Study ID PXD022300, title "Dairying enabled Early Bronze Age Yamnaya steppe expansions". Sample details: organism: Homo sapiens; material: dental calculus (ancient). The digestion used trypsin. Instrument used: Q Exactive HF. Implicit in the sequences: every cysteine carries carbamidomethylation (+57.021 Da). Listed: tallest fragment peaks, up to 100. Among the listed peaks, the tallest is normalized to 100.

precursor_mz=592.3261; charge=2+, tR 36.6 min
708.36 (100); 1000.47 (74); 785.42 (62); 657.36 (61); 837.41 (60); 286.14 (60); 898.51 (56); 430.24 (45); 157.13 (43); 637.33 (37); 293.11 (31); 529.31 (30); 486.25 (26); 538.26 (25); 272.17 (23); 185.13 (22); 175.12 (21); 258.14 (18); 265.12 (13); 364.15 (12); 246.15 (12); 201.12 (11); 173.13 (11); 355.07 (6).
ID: DGLLQQVGTPR [99%]
Mods: none
Molecular formula: C50H86N16O17
Explained intensity: 48%
Cleavages seen: 7 of 10
Precursor neutral mass: 1182.638 Da
Order taken from the database: D1-L3, G8-T9
Annotated peaks:
  175.12 y1
  258.14 a3
  272.17 y2
  286.14 b3
  430.24 y4
  529.31 y5
  637.33 b6-H2O
  657.36 y6
  785.42 y7
  898.51 y8
Further peaks fit a co-eluting peptide: ALYEAVYEAR (2+), giving b2 185.13, y2 246.15, y4 538.26, y6 708.36, y7 837.41, y8 1000.47